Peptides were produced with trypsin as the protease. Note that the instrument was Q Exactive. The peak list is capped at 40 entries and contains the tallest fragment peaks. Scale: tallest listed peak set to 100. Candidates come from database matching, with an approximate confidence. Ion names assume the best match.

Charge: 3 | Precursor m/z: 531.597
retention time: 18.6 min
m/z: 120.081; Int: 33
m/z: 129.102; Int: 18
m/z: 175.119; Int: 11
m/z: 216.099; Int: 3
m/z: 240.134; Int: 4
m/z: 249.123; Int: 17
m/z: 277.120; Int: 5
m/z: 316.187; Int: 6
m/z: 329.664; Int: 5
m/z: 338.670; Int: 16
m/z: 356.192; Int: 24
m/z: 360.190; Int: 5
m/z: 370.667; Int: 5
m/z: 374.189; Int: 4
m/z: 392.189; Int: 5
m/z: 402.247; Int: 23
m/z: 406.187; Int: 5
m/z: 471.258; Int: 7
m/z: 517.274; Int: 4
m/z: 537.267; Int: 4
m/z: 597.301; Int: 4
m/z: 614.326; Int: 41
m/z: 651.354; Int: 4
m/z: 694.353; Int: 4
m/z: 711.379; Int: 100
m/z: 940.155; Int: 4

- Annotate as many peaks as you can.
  [(120.081, "imm(F)"), (175.119, "y(1)+"), (240.134, "internal-AAP"), (249.123, "a(2)+"), (277.120, "b(2)+"), (356.192, "y(6)++"), (370.667, "b(6)++"), (402.247, "y(3)+"), (406.187, "b(7)++"), (517.274, "y(4)+"), (537.267, "internal-PPDNL"), (597.301, "y(5)-NH3+"), (614.326, "y(5)+"), (694.353, "y(6)-NH3+"), (711.379, "y(6)+")]

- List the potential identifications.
  FEKSTM(+15.99)AAPPDNLR (0.99)

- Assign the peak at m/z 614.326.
  The ion observed at m/z 614.326 is y(5)+. It represents the last 5 residues (PDNLR), charge 1+.

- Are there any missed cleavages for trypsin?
  Cleavage was missed after K3, for a total of 1.

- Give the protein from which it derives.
  chitinase (AFUA_3G07160, A4D9F7, Aspergillus fumigatus), residues 284 to 297.

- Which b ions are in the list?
  b2, b6 and b7.